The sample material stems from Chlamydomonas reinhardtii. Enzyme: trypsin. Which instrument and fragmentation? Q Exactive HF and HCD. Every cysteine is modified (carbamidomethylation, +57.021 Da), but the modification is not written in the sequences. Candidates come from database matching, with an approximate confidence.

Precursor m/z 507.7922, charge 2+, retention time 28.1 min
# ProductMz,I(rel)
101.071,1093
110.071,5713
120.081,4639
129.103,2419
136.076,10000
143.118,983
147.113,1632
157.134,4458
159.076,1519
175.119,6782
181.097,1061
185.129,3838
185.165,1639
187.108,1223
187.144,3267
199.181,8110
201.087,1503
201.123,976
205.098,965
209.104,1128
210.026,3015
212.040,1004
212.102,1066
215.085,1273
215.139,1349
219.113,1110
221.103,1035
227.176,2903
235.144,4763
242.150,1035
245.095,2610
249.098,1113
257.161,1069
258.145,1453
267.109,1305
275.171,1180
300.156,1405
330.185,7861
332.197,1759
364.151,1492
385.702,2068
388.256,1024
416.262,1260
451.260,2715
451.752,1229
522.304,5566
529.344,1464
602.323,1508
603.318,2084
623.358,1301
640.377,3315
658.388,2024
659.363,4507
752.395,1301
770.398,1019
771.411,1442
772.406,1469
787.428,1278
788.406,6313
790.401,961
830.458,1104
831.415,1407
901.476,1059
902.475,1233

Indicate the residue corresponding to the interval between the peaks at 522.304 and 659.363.
Gap of 137.059 observed, consistent with residue mass 137.059 for histidine (H).

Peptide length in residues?
Peptide length = 8 residues.

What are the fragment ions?
136.076 = imm. Y, 199.181 = a2, 330.185 = y5^2, 175.119 = y1, 788.406 = y6, 110.071 = imm. H, 522.304 = y4, 659.363 = y5, 227.176 = b2, 385.702 = y6-H2O^2, 267.109 = internal EH, 209.104 = internal HA, 249.098 = internal EH-H2O, 770.398 = y6-H2O

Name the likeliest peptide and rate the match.
1. LLEHAYLR	0.99